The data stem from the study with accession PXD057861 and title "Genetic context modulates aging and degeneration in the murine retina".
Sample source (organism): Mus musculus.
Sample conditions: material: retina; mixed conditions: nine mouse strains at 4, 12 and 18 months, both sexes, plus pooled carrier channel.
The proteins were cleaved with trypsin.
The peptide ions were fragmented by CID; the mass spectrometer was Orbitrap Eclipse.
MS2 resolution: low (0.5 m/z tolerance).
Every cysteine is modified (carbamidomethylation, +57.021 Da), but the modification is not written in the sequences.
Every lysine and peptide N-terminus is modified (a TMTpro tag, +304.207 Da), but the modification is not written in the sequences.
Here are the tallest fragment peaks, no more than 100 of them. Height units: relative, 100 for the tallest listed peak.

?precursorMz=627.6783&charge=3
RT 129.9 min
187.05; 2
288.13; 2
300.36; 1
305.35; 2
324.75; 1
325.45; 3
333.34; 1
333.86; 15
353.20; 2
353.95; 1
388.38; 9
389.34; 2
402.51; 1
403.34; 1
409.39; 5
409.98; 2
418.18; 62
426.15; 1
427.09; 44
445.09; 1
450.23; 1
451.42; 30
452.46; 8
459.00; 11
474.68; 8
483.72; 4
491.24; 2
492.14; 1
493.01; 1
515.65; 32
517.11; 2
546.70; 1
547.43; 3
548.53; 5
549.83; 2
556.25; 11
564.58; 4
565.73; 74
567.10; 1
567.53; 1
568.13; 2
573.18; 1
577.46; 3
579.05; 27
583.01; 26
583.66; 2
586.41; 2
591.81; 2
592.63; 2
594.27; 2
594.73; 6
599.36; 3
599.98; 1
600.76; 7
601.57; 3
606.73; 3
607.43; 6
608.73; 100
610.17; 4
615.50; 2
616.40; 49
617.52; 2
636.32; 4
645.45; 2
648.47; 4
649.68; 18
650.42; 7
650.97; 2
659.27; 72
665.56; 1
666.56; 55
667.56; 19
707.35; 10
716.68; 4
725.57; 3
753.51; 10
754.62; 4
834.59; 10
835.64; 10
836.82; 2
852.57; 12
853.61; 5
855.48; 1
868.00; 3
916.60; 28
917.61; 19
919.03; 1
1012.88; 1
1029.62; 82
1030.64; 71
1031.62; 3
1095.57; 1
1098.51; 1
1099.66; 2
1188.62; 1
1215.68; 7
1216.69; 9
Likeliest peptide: WFDYLWTNK
Certainty: near certain, 99%
Mass error: +0.7 ppm
Backbone bonds with an ion: 6 of 8
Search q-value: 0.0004
Peak annotations:
- 451.42: y1
- 666.56: y3
- 333.86: y3 2+
- 852.57: y4
- 427.09: y4 2+
- 753.51: b3
- 916.60: b4
- 459.00: b4 2+
- 1029.62: b5
- 515.65: b5 2+
- 1215.68: b6
- 608.73: b6 2+
- 659.27: b7 2+
- 547.43: y2-H2O
- 548.53: y2-NH3
- 648.47: y3-H2O
- 834.59: y4-H2O
- 835.64: y4-NH3
- 725.57: a3
- 452.46: y1 iso1
- 667.56: y3 iso1
- 754.62: b3 iso1
- 836.82: y4-NH3 iso1
- 853.61: y4 iso1
- 917.61: b4 iso1